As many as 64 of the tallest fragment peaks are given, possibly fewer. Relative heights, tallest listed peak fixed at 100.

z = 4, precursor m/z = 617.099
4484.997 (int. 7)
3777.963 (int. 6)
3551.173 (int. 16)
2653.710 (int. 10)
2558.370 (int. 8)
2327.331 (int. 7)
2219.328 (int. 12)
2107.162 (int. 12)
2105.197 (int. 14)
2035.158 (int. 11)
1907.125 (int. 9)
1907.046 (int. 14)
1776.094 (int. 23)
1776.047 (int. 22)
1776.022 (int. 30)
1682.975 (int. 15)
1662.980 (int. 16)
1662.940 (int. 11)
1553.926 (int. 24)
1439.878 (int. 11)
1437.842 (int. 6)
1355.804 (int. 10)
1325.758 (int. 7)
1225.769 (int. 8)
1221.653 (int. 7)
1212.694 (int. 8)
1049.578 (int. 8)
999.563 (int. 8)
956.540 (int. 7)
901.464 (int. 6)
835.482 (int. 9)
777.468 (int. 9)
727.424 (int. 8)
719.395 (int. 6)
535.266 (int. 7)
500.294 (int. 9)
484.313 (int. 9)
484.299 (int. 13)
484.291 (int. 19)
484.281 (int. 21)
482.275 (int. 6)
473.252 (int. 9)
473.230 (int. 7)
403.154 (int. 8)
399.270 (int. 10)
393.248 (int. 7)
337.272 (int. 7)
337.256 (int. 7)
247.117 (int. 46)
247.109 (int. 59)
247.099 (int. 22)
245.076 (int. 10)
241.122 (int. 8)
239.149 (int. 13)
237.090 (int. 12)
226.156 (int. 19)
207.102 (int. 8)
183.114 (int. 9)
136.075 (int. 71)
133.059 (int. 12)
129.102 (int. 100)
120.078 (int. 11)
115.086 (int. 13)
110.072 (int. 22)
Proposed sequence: KPPKPVSKMRMATPLLMQALPM (high, 90%)
Modifications: none; Elemental formula: C110H193N29O26S4; Monoisotopic mass: 2464.3554 Da; Protein match: HLA class II histocompatibility antigen gamma chain (CD74, P04233); Position in protein: 99-120; Protein's organism: Homo sapiens; Observed mass: 2464.367 Da
Fragment ions: 247.109 -> y2; 226.156 -> b2; 1662.940 -> b15; 1776.047 -> b16; 1907.046 -> b17; 2035.158 -> b18; 2219.328 -> b20; 901.464 -> y16-NH3²⁺; 999.563 -> y18-NH3²⁺

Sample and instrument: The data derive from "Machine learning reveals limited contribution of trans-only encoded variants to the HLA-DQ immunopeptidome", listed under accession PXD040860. The biological material was derived from Homo sapiens. Experimental condition: run type: fraction series; strain: IHW09063; material: HLA-homozygous B lymphoblastoid cells; medium: RPMI with 15% fetal bovine serum and sodium pyruvate; extract: HLA-DQ-bound peptides (SPVL3 antibody affinity eluate); fraction: RP-HPLC fraction 25. Undigested sample; no protease applied. The spectra were recorded on TripleTOF 5600.